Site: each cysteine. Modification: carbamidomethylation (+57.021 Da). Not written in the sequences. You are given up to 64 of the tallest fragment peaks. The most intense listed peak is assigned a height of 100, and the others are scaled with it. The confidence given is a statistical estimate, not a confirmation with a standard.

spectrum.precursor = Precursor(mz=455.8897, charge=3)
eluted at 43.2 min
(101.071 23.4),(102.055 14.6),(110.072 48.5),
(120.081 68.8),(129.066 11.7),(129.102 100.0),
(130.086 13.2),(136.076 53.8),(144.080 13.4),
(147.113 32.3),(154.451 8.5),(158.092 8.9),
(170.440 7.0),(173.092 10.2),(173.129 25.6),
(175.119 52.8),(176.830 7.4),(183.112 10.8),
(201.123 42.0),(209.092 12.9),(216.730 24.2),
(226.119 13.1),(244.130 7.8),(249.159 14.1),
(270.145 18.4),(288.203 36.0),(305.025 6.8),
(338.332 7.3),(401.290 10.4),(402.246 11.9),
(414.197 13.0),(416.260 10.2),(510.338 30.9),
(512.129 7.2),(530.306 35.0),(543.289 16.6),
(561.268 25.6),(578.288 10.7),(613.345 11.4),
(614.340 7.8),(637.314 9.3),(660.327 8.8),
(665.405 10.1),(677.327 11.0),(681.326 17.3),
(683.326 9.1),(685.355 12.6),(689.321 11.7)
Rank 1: [Delta:H(2)C(2)]-KDSGFQM[Oxidation]NQLR
Certainty: unlikely, 35%
Next best: none
Observed mass: 1364.647 Da
Peak identities: 175.119 [y1] | 288.203 [y2] | 416.260 [y3] | 530.306 [y4] | 270.145 [b2] | 414.197 [b4] | 561.268 [b5] | 689.321 [b6] | 158.092 [y1-NH3] | 613.345 [y5-CH4SO] | 101.071 [imm Q] | 120.081 [imm F]

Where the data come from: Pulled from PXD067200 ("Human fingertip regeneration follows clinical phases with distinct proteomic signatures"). Organism(s): Homo sapiens. The sample: material: wound fluid; clinical group: fingertip amputation wound; treatment: silicone finger cap. Proteins were proteolysed with trypsin. The instrument used was Q Exactive HF.